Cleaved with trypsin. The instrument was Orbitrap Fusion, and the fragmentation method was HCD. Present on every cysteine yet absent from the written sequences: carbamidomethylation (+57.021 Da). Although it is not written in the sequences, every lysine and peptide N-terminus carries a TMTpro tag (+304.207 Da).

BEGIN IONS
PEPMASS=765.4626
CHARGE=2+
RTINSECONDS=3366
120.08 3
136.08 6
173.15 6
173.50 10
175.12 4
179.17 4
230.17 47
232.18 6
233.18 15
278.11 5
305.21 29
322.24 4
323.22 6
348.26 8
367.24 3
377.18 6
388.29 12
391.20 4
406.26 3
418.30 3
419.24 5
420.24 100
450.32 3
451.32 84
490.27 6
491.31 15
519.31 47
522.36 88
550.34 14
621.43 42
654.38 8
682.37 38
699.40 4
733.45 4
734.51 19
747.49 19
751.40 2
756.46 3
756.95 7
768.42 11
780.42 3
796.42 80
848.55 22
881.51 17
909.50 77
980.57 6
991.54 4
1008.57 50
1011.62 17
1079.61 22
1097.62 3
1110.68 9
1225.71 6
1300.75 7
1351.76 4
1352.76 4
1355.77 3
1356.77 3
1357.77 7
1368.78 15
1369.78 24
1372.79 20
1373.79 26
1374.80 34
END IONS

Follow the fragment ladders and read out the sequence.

Given a precursor m/z of 765.4626 and a charge of 2+, the neutral mass equals 1528.911 Da.

Beginning at water plus a proton (19.018), read the y ions from the C-terminus:
y1 451.32: +432.30 = K(+304.21)
y2 522.36: +71.04 = A
y3 621.43: +99.07 = V
y4 734.51: +113.08 = L/I
y5 848.55: +114.04 = N
y6 1011.62: +163.07 = Y
y7 1110.68: +99.06 = V
Subtract the last y ion from the whole peptide (MH+): 419.24 = D with the terminal +304.21

Starting from a proton (1.007), the b series reads from the N-terminus:
b1 420.24: +419.23 = D with the terminal +304.21
b2 519.31: +99.07 = V
b3 682.37: +163.06 = Y
b4 796.42: +114.05 = N
b5 909.50: +113.08 = L/I
b6 1008.57: +99.07 = V
b7 1079.61: +71.04 = A
Subtracting water and the last b ion from MH+: 432.30 = K(+304.21)

The spectrum is assigned to DVYNLVAK, calculated mass 1528.911 Da. These steps cannot tell L from I.

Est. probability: 99%
Assignments:
136.08 imm(Y)
278.11 YN internal
305.21 cleaved tag
377.18 VYN internal
391.20 YNL internal
420.24 b1
451.32 y1
490.27 VYNL internal
491.31 a2
519.31 b2
522.36 y2
621.43 y3
654.38 a3
682.37 b3
734.51 y4
756.46 precursor-H2O²⁺
756.95 precursor-NH3²⁺
768.42 a4
796.42 b4
848.55 y5
881.51 a5
909.50 b5
980.57 a6
991.54 b6-NH3
1008.57 b6
1011.62 y6
1079.61 b7
1110.68 y7